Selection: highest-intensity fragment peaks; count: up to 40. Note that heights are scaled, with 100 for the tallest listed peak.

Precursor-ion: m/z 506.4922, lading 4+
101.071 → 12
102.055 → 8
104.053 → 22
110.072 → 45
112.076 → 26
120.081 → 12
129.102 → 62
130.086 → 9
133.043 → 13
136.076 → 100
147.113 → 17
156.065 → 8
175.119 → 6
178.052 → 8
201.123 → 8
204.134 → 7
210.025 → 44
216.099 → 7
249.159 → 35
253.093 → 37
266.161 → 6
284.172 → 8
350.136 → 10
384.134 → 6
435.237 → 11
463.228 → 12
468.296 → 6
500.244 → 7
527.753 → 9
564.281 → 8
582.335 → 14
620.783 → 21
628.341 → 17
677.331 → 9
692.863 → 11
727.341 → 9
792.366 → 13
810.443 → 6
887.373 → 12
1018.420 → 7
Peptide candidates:
* HDPIKATEIMC[+57.0215]YEC[+57.0215]KK	0.99
PTMs: carbamidomethylation on C11 and carbamidomethylation on C14 | Theoretical neutral mass: 2021.9373 Da | Error: +1.2 ppm | Protein match: Prostate and testis expressed protein 2 (PATE2, Q6UY27) | Location: 21-36 | Measured neutral mass: 2021.940 Da
Assigned peaks:
m/z 136.076: imm(Y)
m/z 129.102: y1-H2O
m/z 110.072: imm(H)
m/z 253.093: b2
m/z 104.053: imm(M)
m/z 147.113: y1
m/z 133.043: imm(C(cam))
m/z 887.373: y6
m/z 463.228: b4
m/z 435.237: y3
m/z 130.086: y1-NH3
m/z 727.341: y5
m/z 102.055: imm(E)
m/z 564.281: y4
m/z 1018.420: y7

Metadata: Organism of origin: Homo sapiens. Conditions of this sample: material: ejaculated spermatozoa. Fragmentation was carried out by HCD.